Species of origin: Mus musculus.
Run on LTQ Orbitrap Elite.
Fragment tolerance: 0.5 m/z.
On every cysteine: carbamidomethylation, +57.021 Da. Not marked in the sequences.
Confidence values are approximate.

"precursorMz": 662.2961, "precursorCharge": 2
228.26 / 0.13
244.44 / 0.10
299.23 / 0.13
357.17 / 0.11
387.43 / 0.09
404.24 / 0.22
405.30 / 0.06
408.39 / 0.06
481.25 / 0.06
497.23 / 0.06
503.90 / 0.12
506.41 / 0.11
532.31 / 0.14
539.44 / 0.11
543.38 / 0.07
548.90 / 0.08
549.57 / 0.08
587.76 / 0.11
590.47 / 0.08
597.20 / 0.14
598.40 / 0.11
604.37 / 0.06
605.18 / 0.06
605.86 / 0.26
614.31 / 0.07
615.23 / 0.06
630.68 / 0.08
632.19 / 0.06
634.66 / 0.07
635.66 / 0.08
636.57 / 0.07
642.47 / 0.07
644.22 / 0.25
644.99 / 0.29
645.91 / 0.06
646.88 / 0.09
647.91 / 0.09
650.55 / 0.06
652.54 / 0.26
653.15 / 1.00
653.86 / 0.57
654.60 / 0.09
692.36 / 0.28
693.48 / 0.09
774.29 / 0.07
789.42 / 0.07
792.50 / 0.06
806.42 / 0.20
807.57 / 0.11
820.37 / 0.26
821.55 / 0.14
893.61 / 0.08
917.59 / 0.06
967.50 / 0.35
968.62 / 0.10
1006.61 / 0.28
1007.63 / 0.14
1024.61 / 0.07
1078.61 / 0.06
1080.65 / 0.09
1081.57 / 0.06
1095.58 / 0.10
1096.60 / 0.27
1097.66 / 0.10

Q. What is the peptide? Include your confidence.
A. INEFQCQCPK
Reliability: 0.99
Not ruled out: none

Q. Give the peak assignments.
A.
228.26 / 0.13 [b2]
244.44 / 0.10 [?]
299.23 / 0.13 [?]
357.17 / 0.11 [b3]
387.43 / 0.09 [?]
404.24 / 0.22 [y3]
405.30 / 0.06 [y3 isotope]
408.39 / 0.06 [?]
481.25 / 0.06 [?]
497.23 / 0.06 [?]
503.90 / 0.12 [?]
506.41 / 0.11 [?]
532.31 / 0.14 [y4]
539.44 / 0.11 [?]
543.38 / 0.07 [?]
548.90 / 0.08 [y8(2+)]
549.57 / 0.08 [?]
587.76 / 0.11 [?]
590.47 / 0.08 [?]
597.20 / 0.14 [?]
598.40 / 0.11 [?]
604.37 / 0.06 [a5]
605.18 / 0.06 [?]
605.86 / 0.26 [y9(2+)]
614.31 / 0.07 [b5-H2O]
615.23 / 0.06 [?]
630.68 / 0.08 [?]
632.19 / 0.06 [?]
634.66 / 0.07 [?]
635.66 / 0.08 [?]
636.57 / 0.07 [?]
642.47 / 0.07 [?]
644.22 / 0.25 [?]
644.99 / 0.29 [?]
645.91 / 0.06 [?]
646.88 / 0.09 [?]
647.91 / 0.09 [?]
650.55 / 0.06 [?]
652.54 / 0.26 [?]
653.15 / 1.00 [p-H2O(2+)]
653.86 / 0.57 [?]
654.60 / 0.09 [?]
692.36 / 0.28 [y5]
693.48 / 0.09 [y5 isotope]
774.29 / 0.07 [b6-H2O]
789.42 / 0.07 [?]
792.50 / 0.06 [b6]
806.42 / 0.20 [?]
807.57 / 0.11 [?]
820.37 / 0.26 [y6]
821.55 / 0.14 [y6 isotope]
893.61 / 0.08 [?]
917.59 / 0.06 [?]
967.50 / 0.35 [y7]
968.62 / 0.10 [y7 isotope]
1006.61 / 0.28 [?]
1007.63 / 0.14 [?]
1024.61 / 0.07 [?]
1078.61 / 0.06 [y8-H2O]
1080.65 / 0.09 [?]
1081.57 / 0.06 [?]
1095.58 / 0.10 [?]
1096.60 / 0.27 [y8]
1097.66 / 0.10 [y8 isotope]

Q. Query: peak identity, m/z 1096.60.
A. You are looking at y8 at m/z 1096.60, which corresponds to the last 8 residues (EFQCQCPK), charge 1+.

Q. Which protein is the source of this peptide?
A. Neurogenic locus notch homolog protein 1 (Notch1, Q01705), residues 509 to 518.

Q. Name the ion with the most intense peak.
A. The ion at m/z 653.15 is p-H2O(2+), corresponding to the whole peptide after loss of water.